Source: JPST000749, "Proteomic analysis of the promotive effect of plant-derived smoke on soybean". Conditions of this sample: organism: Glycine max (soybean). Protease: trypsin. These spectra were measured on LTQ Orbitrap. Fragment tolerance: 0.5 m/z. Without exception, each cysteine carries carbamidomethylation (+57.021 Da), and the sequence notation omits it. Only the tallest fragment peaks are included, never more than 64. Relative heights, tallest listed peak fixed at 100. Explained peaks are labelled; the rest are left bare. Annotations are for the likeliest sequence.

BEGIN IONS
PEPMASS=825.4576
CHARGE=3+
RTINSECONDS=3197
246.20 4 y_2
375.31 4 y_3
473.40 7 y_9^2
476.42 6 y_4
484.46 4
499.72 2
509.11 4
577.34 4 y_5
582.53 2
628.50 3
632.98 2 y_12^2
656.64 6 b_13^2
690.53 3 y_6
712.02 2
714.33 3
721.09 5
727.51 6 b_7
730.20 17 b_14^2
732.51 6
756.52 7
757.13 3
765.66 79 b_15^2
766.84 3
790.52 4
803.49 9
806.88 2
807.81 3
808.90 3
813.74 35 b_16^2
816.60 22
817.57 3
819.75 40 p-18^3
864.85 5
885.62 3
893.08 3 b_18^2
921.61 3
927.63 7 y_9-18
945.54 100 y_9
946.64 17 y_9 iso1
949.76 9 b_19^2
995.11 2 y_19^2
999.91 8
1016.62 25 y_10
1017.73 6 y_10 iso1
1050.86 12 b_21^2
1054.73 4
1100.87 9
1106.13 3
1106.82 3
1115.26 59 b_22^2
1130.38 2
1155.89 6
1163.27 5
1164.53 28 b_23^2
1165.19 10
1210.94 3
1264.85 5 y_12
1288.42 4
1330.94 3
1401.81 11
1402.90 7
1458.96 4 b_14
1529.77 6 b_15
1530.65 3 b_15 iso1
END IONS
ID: VETGVLKPGMVVTFAPTGLTTEVK
Reliability: favoured, 65%
Other possibilities: VETGVVKPGMLVTFAPTGLTTEVK, outside chance, 25%
The fragments do not clearly separate these candidates.